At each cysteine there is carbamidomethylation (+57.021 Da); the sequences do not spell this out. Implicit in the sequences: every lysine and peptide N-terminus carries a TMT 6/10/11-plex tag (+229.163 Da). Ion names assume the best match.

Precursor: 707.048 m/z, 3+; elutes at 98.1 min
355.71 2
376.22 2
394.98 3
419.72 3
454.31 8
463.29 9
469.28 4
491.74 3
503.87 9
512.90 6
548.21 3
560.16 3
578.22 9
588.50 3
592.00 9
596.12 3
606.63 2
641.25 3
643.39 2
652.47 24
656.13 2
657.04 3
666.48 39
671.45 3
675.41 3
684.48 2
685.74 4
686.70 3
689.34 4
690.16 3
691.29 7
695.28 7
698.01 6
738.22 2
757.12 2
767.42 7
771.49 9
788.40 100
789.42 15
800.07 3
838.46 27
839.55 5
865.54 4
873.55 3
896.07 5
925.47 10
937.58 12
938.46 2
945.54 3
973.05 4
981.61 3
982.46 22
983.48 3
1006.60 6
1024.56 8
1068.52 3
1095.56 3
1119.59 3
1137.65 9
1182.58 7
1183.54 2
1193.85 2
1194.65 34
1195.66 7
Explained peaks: 578.22 is y6, 691.29 is y7, 788.40 is y8, 925.47 is y9, 463.29 is y9 2+, 982.46 is y10, 491.74 is y10 2+, 1095.56 is y11, 1182.58 is y12, 592.00 is y12 2+, 896.07 is y19 2+, 767.42 is b6, 838.46 is b7, 1024.56 is b9, 1137.65 is b10, 1194.65 is b11, 666.48 is b12 2+, 771.49 is b14 2+, 800.07 is b15 2+, 865.54 is b16 2+, 973.05 is b19 2+, 1006.60 is b9-H2O, 1119.59 is b10-H2O, 937.58 is b8 or b18 2+, 789.42 is y8 13C, 839.55 is b7 13C, 983.48 is y10 13C, 1183.54 is y12 13C, 1195.66 is b11 13C
Peptide: VNIN[Ammonia-loss]GGAVSLGHPIGMSGAR
Certainty: 0.35
Alternatives: VN[Ammonia-loss]INGGAVSLGHPIGMSGAR 0.35; anything else 0.30

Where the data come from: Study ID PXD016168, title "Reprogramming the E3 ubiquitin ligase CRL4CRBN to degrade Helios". Sample origin: Homo sapiens. Experimental condition: run type: fraction series; strain: Jurkat; material: cells; health: T-cell acute lymphoblastic leukemia cell line; time: 4 hours; tmt channels: vehicle (DMSO) x3, ALV1 1 µM, ALV2 1 µM; fraction: 3. The protein sample was treated with trypsin for digestion. Instrument and fragmentation method: Orbitrap Fusion Lumos, CID. Fragment tolerance: 0.5 m/z.